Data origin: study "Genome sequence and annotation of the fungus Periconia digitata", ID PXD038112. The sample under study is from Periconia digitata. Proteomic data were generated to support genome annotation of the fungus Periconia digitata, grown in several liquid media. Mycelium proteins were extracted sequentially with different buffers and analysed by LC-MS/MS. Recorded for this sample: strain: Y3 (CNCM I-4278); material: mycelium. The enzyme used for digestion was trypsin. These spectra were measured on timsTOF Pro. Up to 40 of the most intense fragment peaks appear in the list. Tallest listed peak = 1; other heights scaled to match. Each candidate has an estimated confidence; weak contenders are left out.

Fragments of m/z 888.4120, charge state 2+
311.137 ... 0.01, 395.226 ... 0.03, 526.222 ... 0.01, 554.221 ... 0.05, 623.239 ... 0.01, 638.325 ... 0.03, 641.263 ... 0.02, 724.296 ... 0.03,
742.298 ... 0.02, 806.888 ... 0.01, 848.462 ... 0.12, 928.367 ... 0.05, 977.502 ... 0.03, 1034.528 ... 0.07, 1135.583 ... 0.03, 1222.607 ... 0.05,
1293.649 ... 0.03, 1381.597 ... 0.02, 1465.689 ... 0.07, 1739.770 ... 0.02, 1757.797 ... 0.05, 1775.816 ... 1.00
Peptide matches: {"YFGN[Deamidated]ASTGEPLGWFTK": "high, 95%"}
PTMs: deamidation on N4
Elemental formula: C84H114N18O25
Monoisotopic mass: 1774.8203 Da
Explained intensity: 95%
Protein: Putative peptidase domain-containing protein (PDIGIT_LOCUS2863, A0A9W4U5V0)
Taxon: Periconia digitata
Observed mass: 1774.809 Da
Order taken from the database: G3-N4, P10-L11, G12-W13, F14-K16
Labelled peaks: 1775.82 -> p, 848.46 -> y7, 1465.69 -> y14, 1034.53 -> y9, 928.37 -> b9, 1222.61 -> y11, 554.22 -> b5, 1135.58 -> y10, 638.33 -> y5, 1293.65 -> y12, 724.30 -> b7-H2O, 395.23 -> y3, 977.50 -> y8, 742.30 -> b7, 641.26 -> b6, 1381.60 -> b13, 623.24 -> b6-H2O, 311.14 -> b2, 806.89 -> y15++